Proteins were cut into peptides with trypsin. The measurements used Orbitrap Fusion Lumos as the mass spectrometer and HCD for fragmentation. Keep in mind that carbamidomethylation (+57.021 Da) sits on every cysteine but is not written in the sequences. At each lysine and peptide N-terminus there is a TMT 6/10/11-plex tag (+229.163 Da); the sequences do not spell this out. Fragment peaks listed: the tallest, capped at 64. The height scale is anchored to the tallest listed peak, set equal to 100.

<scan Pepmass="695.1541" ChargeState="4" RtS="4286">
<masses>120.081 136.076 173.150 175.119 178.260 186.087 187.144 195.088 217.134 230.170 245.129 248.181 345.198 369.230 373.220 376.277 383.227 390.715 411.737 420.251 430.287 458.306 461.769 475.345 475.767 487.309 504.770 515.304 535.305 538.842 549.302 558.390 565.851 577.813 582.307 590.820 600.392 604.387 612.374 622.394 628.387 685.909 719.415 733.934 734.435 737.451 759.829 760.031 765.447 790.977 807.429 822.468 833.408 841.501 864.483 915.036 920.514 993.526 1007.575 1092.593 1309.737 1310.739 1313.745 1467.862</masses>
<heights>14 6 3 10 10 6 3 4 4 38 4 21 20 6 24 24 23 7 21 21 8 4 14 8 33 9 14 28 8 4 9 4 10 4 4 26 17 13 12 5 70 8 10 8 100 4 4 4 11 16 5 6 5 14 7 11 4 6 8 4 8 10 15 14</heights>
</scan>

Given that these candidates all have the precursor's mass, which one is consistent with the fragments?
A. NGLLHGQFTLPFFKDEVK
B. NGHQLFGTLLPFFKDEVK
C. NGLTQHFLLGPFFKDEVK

Option A, NGLLHGQFTLPFFKDEVK.

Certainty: 0.99
Identified fragments: 376.277: y1; 475.345: y2; 604.387: y3; 719.415: y4; 538.842: y5 2+; 612.374: y6 2+; 685.909: y7 2+; 1467.862: y8; 734.435: y8 2+; 790.977: y9 2+; 841.501: y10 2+; 915.036: y11 2+; 1007.575: y13 2+; 1310.739: b10; 383.227: b2-H2O; 590.820: b9-NH3 2+; 864.483: internal PFFKD; 993.526: internal PFFKDE; 120.081: Imm-F; 230.170: cleaved tag